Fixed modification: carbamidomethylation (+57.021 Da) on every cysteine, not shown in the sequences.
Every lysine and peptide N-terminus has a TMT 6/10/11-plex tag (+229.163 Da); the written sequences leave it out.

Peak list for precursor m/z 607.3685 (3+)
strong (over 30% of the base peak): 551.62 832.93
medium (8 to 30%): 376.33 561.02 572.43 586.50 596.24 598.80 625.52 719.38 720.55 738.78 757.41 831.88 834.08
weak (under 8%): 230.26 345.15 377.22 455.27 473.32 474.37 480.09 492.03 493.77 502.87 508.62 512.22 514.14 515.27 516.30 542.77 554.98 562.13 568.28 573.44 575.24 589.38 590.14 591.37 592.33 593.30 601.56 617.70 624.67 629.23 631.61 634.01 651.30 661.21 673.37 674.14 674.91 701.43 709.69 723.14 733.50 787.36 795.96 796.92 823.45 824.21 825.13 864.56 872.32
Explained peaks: {"b6^2+": 551.62, "y3": 572.43, "y4": 719.38, "y4 iso1": 720.55, "y6^2+": 596.24, "y9^2+": 738.78, "y1": 376.33, "y3 iso1": 573.44, "b3": 516.30, "b1": 345.15, "b4": 629.23, "y1 iso1": 377.22}
Match: DGNLKDFPVK - 99%
Elemental formula: C75[13C]12H141N16[15N]3O22
Calculated mass: 1819.0812 Da
Precursor error: +1.3 ppm
Share of listed intensity explained: 41%
Bonds covered: 6 of 9
Source protein: Protein-arginine deiminase type-2 (PADI2, Q9Y2J8)
Residues: 374-383
Organism: Homo sapiens
Neutral mass: 1819.084 Da
Order taken from the database: G2-N3, K5-D6, P8-V9

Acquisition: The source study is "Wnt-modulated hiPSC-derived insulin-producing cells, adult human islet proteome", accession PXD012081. The specimen is from Homo sapiens. The study tests whether modulating Wnt signalling (WNT3A, WNT4, WNT5A, WNT5B, WNT5A plus WNT5B, or the tankyrase inhibitor G007-LK) helps hiPSC-derived stage 7 insulin-producing cells mature toward adult human islets. Cells from three hiPSC lines at stages S6, S7 day 7, S7 day 14 and Wnt-modulated S7 cells, together with pooled adult human islets, were compared by TMT 11-plex global proteomics. Each LC-MS run is one basic-pH fraction of a multiplexed pool, so each run holds all conditions. Sample conditions: run type: fraction series; material: hiPSC-derived pancreatic endocrine cells and adult pancreatic islets (mixed in TMT pool); extract: basic pH reversed-phase peptide fraction. The proteins were cleaved with trypsin. Instrument: Orbitrap Fusion, CID. Low-resolution MS/MS; allow 0.5 m/z on fragment masses.